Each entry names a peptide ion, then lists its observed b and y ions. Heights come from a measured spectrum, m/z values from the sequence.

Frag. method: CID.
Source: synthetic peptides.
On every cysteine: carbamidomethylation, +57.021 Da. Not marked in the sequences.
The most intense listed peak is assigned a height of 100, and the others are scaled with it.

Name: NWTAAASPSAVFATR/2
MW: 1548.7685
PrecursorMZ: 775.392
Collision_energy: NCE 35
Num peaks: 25
276.167 2 y2
301.130 13 b2
347.204 3 y3
402.177 5 b3
473.214 3 b4
494.272 14 y4
544.251 13 b5
593.341 5 y5
615.289 23 b6
625.330 6 y13++
664.378 2 y6
702.321 31 b7
718.370 4 y14++
751.410 4 y7
848.462 96 y8
886.405 2 b9
935.495 100 y9
957.442 2 b10
1006.532 51 y10
1056.511 9 b11
1077.569 38 y11
1148.606 27 y12
1203.579 4 b12
1249.654 27 y13
1274.616 4 b13

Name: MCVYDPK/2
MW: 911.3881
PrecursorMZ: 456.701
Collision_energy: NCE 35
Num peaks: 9
147.113 2 y1
244.166 75 y2
292.078 13 b2
391.147 11 b3
522.256 7 y4
554.210 2 b4
621.324 21 y5
669.237 100 b5
781.355 6 y6

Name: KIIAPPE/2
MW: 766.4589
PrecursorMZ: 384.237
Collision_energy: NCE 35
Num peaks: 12
242.186 4 b2
245.113 18 y2
262.184 9 b5++
310.710 19 b6++
342.166 87 y3
355.270 59 b3
413.203 64 y4
426.307 100 b4
523.360 36 b5
526.287 4 y5
620.413 1 b6
639.371 2 y6

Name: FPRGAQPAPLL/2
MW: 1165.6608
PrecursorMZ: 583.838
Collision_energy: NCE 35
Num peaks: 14
245.186 3 y2
342.239 56 y3
377.703 2 b7++
401.230 1 b3
413.276 10 y4
461.748 16 b9++
510.329 31 y5
518.290 58 b10++
529.288 3 b5
638.387 1 y6
657.347 33 b6
754.399 2 b7
825.437 100 b8
922.489 1 b9

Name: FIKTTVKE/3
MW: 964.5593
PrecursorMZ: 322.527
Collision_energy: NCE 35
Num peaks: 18
148.060 5 y1
188.116 1 y3++
195.131 2 b3++
238.639 6 y4++
245.655 7 b4++
261.160 12 b2
276.155 13 y2
289.163 3 y5++
296.179 10 b5++
345.713 4 b6++
353.211 80 y6++
375.224 22 y3
389.255 7 b3
409.753 100 y7++
476.271 12 y4
490.302 2 b4
577.319 11 y5
591.350 2 b5

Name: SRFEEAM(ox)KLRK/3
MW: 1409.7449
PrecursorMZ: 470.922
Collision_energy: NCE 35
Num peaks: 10
346.218 11 y5++
381.736 78 y6++
416.298 56 y3
446.258 33 y7++
520.251 44 b4
544.393 44 y4
584.313 22 y9++
632.827 33 b10++
649.294 100 b5
720.331 33 b6

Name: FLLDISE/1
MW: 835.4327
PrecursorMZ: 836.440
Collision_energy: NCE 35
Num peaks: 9
235.092 2 y2
261.160 9 b2
348.177 2 y3
374.244 9 b3
463.203 8 y4
489.271 79 b4
576.288 22 y5
602.355 100 b5
689.387 41 b6